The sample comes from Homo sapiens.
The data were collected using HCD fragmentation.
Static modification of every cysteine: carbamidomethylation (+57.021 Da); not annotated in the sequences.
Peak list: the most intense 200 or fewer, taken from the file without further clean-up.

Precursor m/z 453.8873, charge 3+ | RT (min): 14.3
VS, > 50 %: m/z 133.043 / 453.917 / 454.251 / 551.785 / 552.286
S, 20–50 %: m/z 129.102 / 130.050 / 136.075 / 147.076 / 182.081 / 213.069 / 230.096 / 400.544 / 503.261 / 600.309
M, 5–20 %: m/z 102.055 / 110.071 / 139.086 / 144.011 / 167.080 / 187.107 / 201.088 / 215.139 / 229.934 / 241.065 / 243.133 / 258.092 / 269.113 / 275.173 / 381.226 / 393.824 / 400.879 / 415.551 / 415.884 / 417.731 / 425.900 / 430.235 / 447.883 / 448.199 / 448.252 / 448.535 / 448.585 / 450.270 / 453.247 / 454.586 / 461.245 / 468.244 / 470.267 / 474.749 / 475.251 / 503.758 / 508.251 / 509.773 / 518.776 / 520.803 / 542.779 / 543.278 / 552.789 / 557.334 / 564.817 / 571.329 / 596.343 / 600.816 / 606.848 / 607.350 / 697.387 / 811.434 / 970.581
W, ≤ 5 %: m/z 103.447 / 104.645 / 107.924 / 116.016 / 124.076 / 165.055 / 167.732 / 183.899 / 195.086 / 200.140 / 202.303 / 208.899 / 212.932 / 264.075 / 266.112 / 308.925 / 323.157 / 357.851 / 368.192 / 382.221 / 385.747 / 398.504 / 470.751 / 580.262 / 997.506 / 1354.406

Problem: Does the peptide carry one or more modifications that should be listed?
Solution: No.

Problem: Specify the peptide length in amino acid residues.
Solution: The peptide has 12 residues.

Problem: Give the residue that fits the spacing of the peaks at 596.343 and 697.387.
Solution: gap=101.044; residue=threonine (T); residue mass=101.048

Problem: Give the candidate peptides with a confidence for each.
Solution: CPPGHNTKKASY
Match confidence: 99%

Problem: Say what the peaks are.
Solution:
182.081,y1
269.113,y2
468.244,y4
596.343,y5
697.387,y6
811.434,y7
474.749,y8++
503.261,y9++
551.785,y10++
368.192,y10+++
600.309,y11++
400.544,y11+++
258.092,b2
542.779,y10-H2O++
266.112,b5-H2O++
133.043,a1
230.096,a2
447.883,p-H2O+++
195.086,int. GH
200.140,int. KA
110.071,Imm-H
136.075,Imm-Y
400.879,y11+++ iso1
475.251,y8++ iso1
503.758,y9++ iso1
543.278,y10-H2O++ iso1
552.286,y10++ iso1
552.789,y10++ iso2
600.816,y11++ iso1